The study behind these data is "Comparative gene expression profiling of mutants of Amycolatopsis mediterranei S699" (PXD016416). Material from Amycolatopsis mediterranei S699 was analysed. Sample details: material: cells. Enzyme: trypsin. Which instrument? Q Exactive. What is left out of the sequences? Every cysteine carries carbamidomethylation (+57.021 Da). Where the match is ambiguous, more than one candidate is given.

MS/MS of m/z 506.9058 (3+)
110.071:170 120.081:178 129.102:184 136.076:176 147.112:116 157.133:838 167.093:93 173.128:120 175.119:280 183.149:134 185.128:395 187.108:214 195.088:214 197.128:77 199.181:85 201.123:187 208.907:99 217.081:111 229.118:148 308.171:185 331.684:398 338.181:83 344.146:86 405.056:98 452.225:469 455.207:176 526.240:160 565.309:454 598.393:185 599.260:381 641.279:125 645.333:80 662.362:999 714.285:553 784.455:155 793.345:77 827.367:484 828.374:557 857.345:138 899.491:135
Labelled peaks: 662.362 [y5+]; 452.225 [y3+]; 565.309 [y4+]; 331.684 [y5++]; 175.119 [y1+]; 195.088 [b2+]; 308.171 [b3+]; 455.207 [b4+]; 136.076 [imm(Y)]; 110.071 [imm(H)]; 526.240 [b5+]; 857.345 [b8+]; 217.081 [internal DT]; 167.093 [a2+]; 338.181 [y2+]; 645.333 [y5-NH3+]; 793.345 [b8-CH4SO+]
Best match: GHLM(ox)ADTDPLNYR
Estimated confidence: 99%
Mods: oxidation on M4; Formula: C64H99N19O22S; Calculated monoisotopic mass: 1517.6933 Da; Mass error: +1.5 ppm; Precursor neutral mass: 1517.696 Da; Order not shown by the fragments: G1-H2, D6-D8